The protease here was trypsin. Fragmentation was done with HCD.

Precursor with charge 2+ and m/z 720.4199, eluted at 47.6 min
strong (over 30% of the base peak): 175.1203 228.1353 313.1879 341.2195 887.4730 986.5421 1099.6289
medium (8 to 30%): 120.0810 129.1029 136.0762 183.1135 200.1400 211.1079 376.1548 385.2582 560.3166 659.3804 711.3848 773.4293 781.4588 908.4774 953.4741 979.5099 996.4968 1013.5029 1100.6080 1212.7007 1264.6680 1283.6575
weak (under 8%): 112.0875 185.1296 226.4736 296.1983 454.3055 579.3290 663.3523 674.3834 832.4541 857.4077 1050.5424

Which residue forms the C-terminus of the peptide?
The residue is arginine (R).

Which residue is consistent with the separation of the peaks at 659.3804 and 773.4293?
The observed gap, 114.0489, agrees with the residue mass of asparagine (N), 114.0429.

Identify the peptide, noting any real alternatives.
LNILVNNVGTNIR (prob. 0.99)

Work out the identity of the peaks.
ion	m/z
R-NH3 immonium	112.09
y1+	175.12
a2+	200.14
b2-NH3+	211.11
b2+	228.14
b3+	341.22
b4+	454.31
y5+	560.32
y6+	659.38
y7+	773.43
b7+	781.46
y8+	887.47
y9+	986.54
y10+	1099.63
y11+	1212.70

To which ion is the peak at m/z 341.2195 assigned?
m/z 341.2195 is due to b3+, that is, the first 3 residues (LNI), charge 1+.

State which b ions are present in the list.
b2, b3, b4 and b7.

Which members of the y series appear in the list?
y1, y5, y6, y7, y8, y9, y10 and y11.